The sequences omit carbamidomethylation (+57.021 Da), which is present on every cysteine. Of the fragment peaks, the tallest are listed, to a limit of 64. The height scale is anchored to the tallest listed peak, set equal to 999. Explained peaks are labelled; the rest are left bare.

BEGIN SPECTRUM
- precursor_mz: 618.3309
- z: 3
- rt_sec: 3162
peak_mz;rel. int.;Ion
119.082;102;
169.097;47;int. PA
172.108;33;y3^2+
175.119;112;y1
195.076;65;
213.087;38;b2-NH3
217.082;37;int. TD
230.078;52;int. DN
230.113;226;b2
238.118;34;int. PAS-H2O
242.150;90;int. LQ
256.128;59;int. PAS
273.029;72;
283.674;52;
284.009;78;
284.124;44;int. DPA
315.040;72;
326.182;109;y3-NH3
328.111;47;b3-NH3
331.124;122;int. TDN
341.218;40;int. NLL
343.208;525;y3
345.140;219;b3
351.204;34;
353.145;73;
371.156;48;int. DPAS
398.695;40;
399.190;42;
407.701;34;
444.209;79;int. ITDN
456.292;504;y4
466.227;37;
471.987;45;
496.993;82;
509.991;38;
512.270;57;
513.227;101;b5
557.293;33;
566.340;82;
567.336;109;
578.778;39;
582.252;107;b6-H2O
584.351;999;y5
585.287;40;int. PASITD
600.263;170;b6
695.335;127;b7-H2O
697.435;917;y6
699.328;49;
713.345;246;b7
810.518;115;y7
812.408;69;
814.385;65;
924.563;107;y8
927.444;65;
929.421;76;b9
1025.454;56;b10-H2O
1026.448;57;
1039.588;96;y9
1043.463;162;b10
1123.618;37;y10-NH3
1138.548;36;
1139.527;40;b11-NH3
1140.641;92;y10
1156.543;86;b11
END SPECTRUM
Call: TQDPASITDNLLQLPAR, 99%
Chemical formula: C79H133N23O28
Calculated monoisotopic mass: 1851.9690 Da
Mass error: +1.0 ppm
Explained intensity: 80%
Cleavages seen: 13 of 16
Protein: Splicing factor ESS-2 homolog (ESS2, Q96DF8)
Species: Homo sapiens

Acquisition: The sample was taken from Homo sapiens. MS2 fragmentation method: HCD.